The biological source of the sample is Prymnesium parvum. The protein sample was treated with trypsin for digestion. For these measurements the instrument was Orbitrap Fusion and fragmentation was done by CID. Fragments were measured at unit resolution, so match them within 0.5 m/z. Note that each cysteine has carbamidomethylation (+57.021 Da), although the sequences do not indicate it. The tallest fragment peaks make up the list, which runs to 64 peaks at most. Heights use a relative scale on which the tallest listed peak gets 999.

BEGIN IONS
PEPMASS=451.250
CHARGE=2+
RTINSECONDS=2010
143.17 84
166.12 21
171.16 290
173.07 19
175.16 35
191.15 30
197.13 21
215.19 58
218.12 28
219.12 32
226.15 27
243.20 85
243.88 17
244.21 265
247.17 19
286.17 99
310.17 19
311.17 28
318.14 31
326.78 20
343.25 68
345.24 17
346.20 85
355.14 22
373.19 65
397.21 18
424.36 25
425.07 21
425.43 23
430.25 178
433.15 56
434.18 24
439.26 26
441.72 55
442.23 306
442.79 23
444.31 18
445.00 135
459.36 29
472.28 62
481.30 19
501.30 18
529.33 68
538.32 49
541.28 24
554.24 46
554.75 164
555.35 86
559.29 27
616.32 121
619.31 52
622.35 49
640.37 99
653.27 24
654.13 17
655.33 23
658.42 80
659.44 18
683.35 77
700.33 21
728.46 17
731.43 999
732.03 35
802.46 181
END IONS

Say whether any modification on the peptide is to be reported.
No, none.

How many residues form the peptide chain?
Peptide length = 9 residues.

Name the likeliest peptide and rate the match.
VADSVSVPK (very strong)

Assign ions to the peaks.
  143.17 a2
  171.16 b2
  226.15 y2-H2O
  244.21 y2
  286.17 b3
  343.25 y3
  355.14 b4-H2O
  373.19 b4
  430.25 y4
  442.23 p-H2O++
  472.28 b5
  529.33 y5
  541.28 b6-H2O
  559.29 b6
  616.32 y6
  640.37 b7-H2O
  658.42 b7
  659.44 b7 iso1
  731.43 y7
  802.46 y8

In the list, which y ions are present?
y2, y3, y4, y5, y6, y7 and y8.

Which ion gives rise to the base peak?
The ion observed at m/z 731.43 is y7. It represents the last 7 residues (DSVSVPK), charge 1+.